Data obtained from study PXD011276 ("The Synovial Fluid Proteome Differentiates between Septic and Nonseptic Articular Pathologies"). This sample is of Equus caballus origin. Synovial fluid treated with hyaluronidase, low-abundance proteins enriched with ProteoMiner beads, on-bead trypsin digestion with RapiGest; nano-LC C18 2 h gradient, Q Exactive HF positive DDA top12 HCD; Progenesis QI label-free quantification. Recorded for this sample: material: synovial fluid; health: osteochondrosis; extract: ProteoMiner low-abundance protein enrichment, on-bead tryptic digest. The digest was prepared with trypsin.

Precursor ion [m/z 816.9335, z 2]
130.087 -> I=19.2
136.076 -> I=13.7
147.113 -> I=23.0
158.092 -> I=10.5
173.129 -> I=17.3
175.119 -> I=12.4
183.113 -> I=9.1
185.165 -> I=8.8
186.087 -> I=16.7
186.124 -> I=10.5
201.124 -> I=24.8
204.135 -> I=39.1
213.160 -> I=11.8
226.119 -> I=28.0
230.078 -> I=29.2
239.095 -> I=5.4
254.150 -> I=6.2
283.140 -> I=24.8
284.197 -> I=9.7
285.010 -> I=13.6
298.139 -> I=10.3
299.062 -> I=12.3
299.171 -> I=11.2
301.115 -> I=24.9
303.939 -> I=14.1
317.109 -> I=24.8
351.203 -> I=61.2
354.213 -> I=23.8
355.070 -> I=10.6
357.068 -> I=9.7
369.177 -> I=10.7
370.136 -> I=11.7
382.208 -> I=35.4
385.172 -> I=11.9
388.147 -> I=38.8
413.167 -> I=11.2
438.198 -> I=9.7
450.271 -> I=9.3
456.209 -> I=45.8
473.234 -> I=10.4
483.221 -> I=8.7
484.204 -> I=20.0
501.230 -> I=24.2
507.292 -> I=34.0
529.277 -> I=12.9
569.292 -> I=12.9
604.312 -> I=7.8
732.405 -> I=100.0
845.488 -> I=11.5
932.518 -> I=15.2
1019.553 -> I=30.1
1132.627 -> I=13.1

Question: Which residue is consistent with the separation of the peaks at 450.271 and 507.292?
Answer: The peaks are 57.021 apart, matching glycine (G) with residue mass 57.021.

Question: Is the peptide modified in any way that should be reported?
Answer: No, nothing to report.

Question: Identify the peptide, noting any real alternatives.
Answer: LSDNALSSLPQGVFGK
ID confidence: firm

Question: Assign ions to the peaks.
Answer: 732.405 is y7+, 351.203 is y3+, 204.135 is y2+, 388.147 is internal SDNA, 382.208 is internal PQGV, 507.292 is y5+, 1019.553 is y10+, 230.078 is internal DN, 226.119 is internal PQ, 301.115 is internal DNA, 201.124 is b2+, 283.140 is internal PQG, 317.109 is internal SDN, 501.230 is b5+, 147.113 is y1+, 484.204 is b5-NH3+, 130.087 is y1-NH3+, 173.129 is a2+, 186.087 is internal NA, 932.518 is y9+, 1132.627 is y11+, 529.277 is internal PQGVF, 845.488 is y8+, 299.171 is internal NAL, 413.167 is b4-NH3+, 158.092 is internal NA-CO, 186.124 is y2-H2O+, 473.234 is a5+, 298.139 is b3-H2O+, 450.271 is y4+, 183.113 is b2-H2O+, 483.221 is b5-H2O+

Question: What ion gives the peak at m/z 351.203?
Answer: The signal at m/z 351.203 is annotated y3+: the last 3 residues (FGK), charge 1+.

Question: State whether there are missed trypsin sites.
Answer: Zero missed sites.